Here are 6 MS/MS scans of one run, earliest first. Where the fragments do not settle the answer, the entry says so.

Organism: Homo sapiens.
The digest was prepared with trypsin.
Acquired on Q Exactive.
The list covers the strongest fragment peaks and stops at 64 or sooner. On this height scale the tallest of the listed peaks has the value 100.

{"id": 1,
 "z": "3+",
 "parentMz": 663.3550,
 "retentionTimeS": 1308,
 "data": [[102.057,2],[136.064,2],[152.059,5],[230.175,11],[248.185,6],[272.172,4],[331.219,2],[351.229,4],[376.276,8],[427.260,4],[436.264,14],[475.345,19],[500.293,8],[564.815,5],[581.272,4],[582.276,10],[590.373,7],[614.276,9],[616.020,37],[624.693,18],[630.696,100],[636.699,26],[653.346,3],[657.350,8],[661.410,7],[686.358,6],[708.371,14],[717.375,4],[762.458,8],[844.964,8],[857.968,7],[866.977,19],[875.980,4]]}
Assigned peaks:
102.057: Imm-E
331.219: b1
351.229: b4++
376.276: y1
436.264: b6-H3PO4++
475.345: y2
500.293: b7-H3PO4++
564.815: b8-H3PO4++
590.373: y3
630.696: precursor-H3PO4+++
657.350: precursor-H2O+++
661.410: y4
708.371: b11-H3PO4++
762.458: y5
Proposed sequence: [TMT6plex]-TLTRTS[Phospho]QETADVK[TMT6plex]
Estimated probability: 0.75
Lower-ranked matches: [TMT6plex]-TLTRT[Phospho]SQETADVK[TMT6plex] (0.20)
The fragments leave the site open.
Neutral mass: 1987.043 Da

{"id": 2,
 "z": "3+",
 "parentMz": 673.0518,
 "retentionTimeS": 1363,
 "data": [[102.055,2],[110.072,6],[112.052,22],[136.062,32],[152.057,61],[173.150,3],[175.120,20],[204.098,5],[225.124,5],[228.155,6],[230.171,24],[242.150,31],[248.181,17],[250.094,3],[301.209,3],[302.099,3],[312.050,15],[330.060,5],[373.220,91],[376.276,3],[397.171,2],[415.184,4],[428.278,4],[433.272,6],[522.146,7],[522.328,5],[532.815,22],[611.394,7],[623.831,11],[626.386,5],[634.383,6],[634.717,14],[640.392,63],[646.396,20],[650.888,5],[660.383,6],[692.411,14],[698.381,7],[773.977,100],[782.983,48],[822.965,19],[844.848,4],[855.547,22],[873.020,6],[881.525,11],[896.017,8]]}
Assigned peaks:
175.120: y1
230.171: whole tag
301.209: b1
373.220: y3
428.278: b4-H3PO4++
532.815: y9++
611.394: b7-H3PO4++
640.392: precursor-H3PO4+++
660.383: b7++
692.411: internal-PLRPLD
698.381: y6
773.977: b10-H3PO4++
822.965: b10++
855.547: b4-H3PO4
873.020: b12-H3PO4++
Proposed sequence: [TMT6plex]-ANK[TMT6plex]T[Phospho]PLRPLDPTR
Estimated probability: 0.90
Lower-ranked matches: none
PTMs: a TMT 6/10/11-plex tag on the N-terminus, a TMT 6/10/11-plex tag on K3 and phosphorylation on T4; Share of listed intensity explained: 52%; Neutral mass: 2016.134 Da; Order not shown by the fragments: N2-T4, P5-R7, P8-D10, P11-T12

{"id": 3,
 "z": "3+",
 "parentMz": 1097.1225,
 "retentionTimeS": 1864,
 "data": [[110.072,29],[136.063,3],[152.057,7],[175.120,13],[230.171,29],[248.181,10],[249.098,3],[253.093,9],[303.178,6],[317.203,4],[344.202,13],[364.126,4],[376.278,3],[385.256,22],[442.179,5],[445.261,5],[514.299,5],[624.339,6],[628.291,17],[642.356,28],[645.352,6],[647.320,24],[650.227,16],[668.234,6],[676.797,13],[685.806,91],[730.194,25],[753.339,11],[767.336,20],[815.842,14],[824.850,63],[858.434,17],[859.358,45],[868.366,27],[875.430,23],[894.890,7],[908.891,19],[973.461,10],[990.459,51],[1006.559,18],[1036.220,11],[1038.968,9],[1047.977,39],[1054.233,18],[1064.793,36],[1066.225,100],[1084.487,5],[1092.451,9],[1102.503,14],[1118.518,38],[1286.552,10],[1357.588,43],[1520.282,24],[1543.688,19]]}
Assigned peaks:
110.072: Imm-H
175.120: y1
230.171: whole tag
253.093: internal-HD
317.203: b1
385.256: y3
445.261: b2
514.299: y4
628.291: b9++
642.356: y5
647.320: b4
676.797: b10-H2O++
685.806: b10++
767.336: b11++
815.842: b12-H2O++
824.850: b12++
858.434: y7
859.358: b13-H2O++
868.366: b13++
875.430: b6
908.891: b14-H2O++
973.461: y8
990.459: b7
1084.487: y9-H2O
1102.503: y9
1118.518: b8
1286.552: y11-H3PO4
1357.588: y12-H3PO4
1543.688: y14-H3PO4
Proposed sequence: [TMT6plex]-SQSDLDDQHDYDSVAS[Phospho]DEDTDQEPLR
Estimated probability: 0.98
Lower-ranked matches: none
PTMs: a TMT 6/10/11-plex tag on the N-terminus and phosphorylation on S16; Share of listed intensity explained: 64%; Neutral mass: 3288.346 Da; Order not shown by the fragments: S3-D4, L5-D6, V14-D17, T20-D21, P24-L25

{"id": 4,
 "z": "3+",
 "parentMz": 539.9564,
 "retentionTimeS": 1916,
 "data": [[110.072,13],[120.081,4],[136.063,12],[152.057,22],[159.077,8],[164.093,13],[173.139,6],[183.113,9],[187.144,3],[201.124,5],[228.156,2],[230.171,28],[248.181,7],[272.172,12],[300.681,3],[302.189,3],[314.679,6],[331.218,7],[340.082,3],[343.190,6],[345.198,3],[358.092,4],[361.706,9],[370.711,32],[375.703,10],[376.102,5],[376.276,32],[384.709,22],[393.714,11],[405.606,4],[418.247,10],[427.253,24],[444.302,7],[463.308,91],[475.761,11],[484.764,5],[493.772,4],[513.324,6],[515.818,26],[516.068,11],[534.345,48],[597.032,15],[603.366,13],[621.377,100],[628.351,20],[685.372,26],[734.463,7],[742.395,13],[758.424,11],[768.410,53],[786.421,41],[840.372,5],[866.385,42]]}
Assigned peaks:
159.077: internal-GT
183.113: internal-IS-H2O
201.124: internal-IS
230.171: whole tag
302.189: y4-H2O++
331.218: b1
376.276: y1
444.302: b2
463.308: y2
513.324: b3-H3PO4
534.345: y3
603.366: y4-H2O
621.377: y4
628.351: b4-H3PO4
685.372: b5-H3PO4
734.463: y5
786.421: b6-H3PO4
866.385: b6-H2O
Proposed sequence: [TMT6plex]-TIS[Phospho]DGTISASK[TMT6plex]
Estimated probability: 0.99
Lower-ranked matches: none
PTMs: a TMT 6/10/11-plex tag on the N-terminus, phosphorylation on S3 and a TMT 6/10/11-plex tag on K11; Share of listed intensity explained: 55%; Neutral mass: 1616.847 Da; Order not shown by the fragments: S3-T6

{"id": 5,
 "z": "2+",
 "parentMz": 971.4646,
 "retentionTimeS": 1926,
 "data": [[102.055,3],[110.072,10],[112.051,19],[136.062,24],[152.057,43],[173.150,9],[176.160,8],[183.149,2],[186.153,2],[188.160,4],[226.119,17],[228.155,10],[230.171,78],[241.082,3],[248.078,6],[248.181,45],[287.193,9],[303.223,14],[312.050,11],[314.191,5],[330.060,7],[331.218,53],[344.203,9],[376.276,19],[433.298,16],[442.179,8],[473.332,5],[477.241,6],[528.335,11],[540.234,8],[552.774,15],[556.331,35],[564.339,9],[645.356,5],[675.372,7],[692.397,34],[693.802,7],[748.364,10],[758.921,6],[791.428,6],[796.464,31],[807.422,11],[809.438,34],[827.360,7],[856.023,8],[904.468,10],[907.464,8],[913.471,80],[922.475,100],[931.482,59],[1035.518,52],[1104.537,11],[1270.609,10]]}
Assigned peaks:
226.119: internal-PQ
230.171: whole tag
303.223: a1
331.218: b1
376.276: y1
433.298: y2
528.335: a3
552.774: y8-H3PO4++
556.331: b3
564.339: y3
675.372: y4-NH3
692.397: y4
693.802: y10++
807.422: y5
809.438: b6-H3PO4
922.475: precursor-H3PO4++
1035.518: y7
1104.537: y8-H3PO4
Proposed sequence: [TMT6plex]-TPQPSS[Phospho]PMDQMGK[TMT6plex]
Estimated probability: 0.95
Lower-ranked matches: none
PTMs: a TMT 6/10/11-plex tag on the N-terminus, phosphorylation on S6 and a TMT 6/10/11-plex tag on K13; Share of listed intensity explained: 51%; Neutral mass: 1940.915 Da; Order not shown by the fragments: P2-Q3, P4-S6, P7-M8

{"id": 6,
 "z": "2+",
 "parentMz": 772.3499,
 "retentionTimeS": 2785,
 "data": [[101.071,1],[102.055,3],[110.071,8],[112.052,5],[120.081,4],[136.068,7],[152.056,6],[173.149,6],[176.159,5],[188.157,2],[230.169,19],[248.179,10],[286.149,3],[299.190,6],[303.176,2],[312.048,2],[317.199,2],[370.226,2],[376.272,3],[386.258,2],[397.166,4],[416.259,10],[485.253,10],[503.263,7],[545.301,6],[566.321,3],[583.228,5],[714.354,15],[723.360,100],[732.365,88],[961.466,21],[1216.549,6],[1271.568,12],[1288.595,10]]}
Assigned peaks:
102.055: Imm-E
230.169: whole tag
286.149: y3-NH3
303.176: y3
370.226: b2-H3PO4
397.166: b1
416.259: y4
485.253: b3-H3PO4
545.301: y5
583.228: b3
723.360: precursor-H3PO4++
961.466: y8
Proposed sequence: [TMT6plex]-S[Phospho]ADWTEELGAR
Estimated probability: 0.99
Lower-ranked matches: none
PTMs: a TMT 6/10/11-plex tag on the N-terminus and phosphorylation on S1; Share of listed intensity explained: 47%; Neutral mass: 1542.685 Da; Order not shown by the fragments: A2-D3, W4-E6, G9-R11